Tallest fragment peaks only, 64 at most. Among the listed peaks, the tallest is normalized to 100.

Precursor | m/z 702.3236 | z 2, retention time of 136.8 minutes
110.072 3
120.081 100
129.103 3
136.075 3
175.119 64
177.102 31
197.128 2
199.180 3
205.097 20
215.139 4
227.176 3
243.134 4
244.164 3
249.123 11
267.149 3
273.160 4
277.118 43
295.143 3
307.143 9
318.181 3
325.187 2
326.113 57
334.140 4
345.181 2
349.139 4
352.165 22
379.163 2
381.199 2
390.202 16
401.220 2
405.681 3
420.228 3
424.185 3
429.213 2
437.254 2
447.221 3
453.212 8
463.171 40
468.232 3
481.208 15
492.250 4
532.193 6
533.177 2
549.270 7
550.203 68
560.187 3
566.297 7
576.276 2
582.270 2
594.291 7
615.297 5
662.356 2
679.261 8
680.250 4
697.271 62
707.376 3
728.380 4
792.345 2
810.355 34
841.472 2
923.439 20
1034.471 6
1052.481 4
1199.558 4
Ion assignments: y(1) = 175.119 | y(2) = 326.113 | y(3) = 463.171 | y(4) = 550.203 | y(5) = 697.271 | y(5)++ = 349.139 | y(6) = 810.355 | y(6)++ = 405.681 | y(7) = 923.439 | y(8) = 1052.481 | y(9) = 1199.558 | b(2) = 205.097 | b(3) = 352.165 | b(4) = 481.208 | b(5) = 594.291 | b(6) = 707.376 | y(4)-H2O = 532.193 | y(4)-NH3 = 533.177 | y(5)-H2O = 679.261 | y(5)-NH3 = 680.250 | y(6)-H2O = 792.345 | y(8)-H2O = 1034.471 | b(5)-H2O = 576.276 | a(2) = 177.102 | a(4) = 453.212 | a(5) = 566.297 | internal-LL-CO = 199.180 | internal-EL-CO = 215.139 | internal-LL = 227.176 | internal-EL = 243.134 | internal-FE-CO = 249.123 | internal-FF-CO = 267.149 | internal-FE = 277.118 | internal-FF = 295.143 | internal-FEL = 390.202 | internal-FFE = 424.185 | immonium H = 110.072 | immonium F = 120.081
Ranking:
1. GFFELLFSHC(+47.98)R	probable
Calculated monoisotopic mass: 1402.6340 Da
Precursor error: -0.9 ppm
Cleavages seen: 9 of 10
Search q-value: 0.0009
Source protein: UDP-glucuronosyltransferase 1A7 (Ugt1a7, Q6ZQM8)
Organism: Mus musculus
Precursor neutral mass: 1402.633 Da

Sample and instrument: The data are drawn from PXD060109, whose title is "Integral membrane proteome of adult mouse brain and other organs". Species sampled: Mus musculus. The protein sample was treated with trypsin for digestion.